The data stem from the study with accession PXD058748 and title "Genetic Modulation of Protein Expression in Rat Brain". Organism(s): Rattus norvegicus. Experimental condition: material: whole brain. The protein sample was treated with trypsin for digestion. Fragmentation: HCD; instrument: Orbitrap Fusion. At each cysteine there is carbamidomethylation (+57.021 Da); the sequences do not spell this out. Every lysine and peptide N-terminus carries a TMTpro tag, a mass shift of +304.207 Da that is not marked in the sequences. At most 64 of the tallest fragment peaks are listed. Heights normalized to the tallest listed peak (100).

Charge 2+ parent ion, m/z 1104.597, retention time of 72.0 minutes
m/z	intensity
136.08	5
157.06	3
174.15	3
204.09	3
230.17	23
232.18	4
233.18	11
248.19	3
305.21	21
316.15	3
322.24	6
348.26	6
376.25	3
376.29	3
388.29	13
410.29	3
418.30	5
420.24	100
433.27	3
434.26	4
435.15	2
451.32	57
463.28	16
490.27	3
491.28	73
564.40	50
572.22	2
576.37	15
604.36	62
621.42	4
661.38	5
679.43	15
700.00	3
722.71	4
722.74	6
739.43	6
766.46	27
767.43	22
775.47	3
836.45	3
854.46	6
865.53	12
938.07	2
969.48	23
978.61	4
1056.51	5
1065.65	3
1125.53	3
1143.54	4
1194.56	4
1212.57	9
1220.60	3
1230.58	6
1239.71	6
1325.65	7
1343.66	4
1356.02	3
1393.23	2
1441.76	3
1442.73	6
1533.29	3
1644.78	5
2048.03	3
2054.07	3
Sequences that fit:
1. DAIYSDSSSLVSDLK | almost certain, 99%
Elemental formula: C84[13C]14H160N18[15N]4O34; Calculated monoisotopic mass: 2207.1818 Da; Bond coverage: 14 of 14; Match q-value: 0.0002; Stretches of unproven order: none
Explained peaks: 136.08 [Y immonium], 305.21 [intact tag], 316.15 [internal-SDL], 420.24 [b1], 451.32 [y1], 463.28 [a2], 491.28 [b2], 564.40 [y2], 576.37 [a3], 604.36 [b3], 679.43 [y3], 739.43 [a4], 766.46 [y4], 767.43 [b4], 836.45 [b5-H2O], 854.46 [b5], 865.53 [y5], 969.48 [b6], 978.61 [y6], 1056.51 [b7], 1065.65 [y7], 1125.53 [b8-H2O], 1143.54 [b8], 1212.57 [b9-H2O], 1230.58 [b9], 1239.71 [y9], 1325.65 [b10-H2O], 1343.66 [b10], 1441.76 [y11], 1442.73 [b11], 1644.78 [b13]